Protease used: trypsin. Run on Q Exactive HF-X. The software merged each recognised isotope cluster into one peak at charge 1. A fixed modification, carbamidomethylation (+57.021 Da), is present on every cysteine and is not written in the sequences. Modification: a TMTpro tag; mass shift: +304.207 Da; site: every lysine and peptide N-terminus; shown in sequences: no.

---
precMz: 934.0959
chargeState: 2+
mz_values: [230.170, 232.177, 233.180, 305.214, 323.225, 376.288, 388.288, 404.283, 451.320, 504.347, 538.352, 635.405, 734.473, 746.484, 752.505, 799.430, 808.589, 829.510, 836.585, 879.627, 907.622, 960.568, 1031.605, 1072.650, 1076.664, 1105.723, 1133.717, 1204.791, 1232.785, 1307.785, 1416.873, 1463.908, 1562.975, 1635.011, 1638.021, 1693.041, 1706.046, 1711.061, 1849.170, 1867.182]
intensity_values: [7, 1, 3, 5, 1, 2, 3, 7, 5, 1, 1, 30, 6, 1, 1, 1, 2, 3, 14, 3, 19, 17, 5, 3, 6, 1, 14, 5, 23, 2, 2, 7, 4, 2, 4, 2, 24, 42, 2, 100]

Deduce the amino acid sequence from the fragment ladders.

Neutral mass 1866.177 Da (precursor m/z 934.0959, 2+).

y series | from C-terminus | start H2O + H+ (19.018):
y1 451.320: +432.302 = K(+304.21)
y2 538.352: +87.032 = S
y3 635.405: +97.053 = P
y4 734.473: +99.068 = V
y6 960.568: +226.095 = possibly E + P
y7 1031.605: +71.037 = A
y8 1463.908: +432.303 = K(+304.21)
Remainder from the last y ion to MH+: 403.28 = V with the terminal +304.21

From the N-terminus, the b series, with one proton (1.007) as its origin:
b1 404.283: +403.276 = V with the terminal +304.21
b2 836.585: +432.302 = K(+304.21)
b3 907.622: +71.037 = A
b5 1133.717: +226.095 = possibly E + P
b6 1232.785: +99.068 = V
b8 1416.873: +184.088 = possibly P + S
From the last b ion to the whole peptide (MH+, less water): 432.30 = K(+304.21)

Sequence with mass gaps: VKA[gap 226.095]VPSK.

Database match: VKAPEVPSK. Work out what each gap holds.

PE accounts for the 226.095 gap (calc. 226.095).
Peptide mass: 1866.176 Da (calculated).

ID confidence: 99%
Assignments:
305.21  cleaved tag
376.29  a1
404.28  b1
451.32  y1
504.35  int. KA
538.35  y2
635.41  y3
734.47  y4
808.59  a2
836.59  b2
879.63  a3
907.62  b3
960.57  y6
1031.61  y7
1105.72  a5
1133.72  b5
1204.79  a6
1232.79  b6
1416.87  b8
1463.91  y8
1867.18  precursor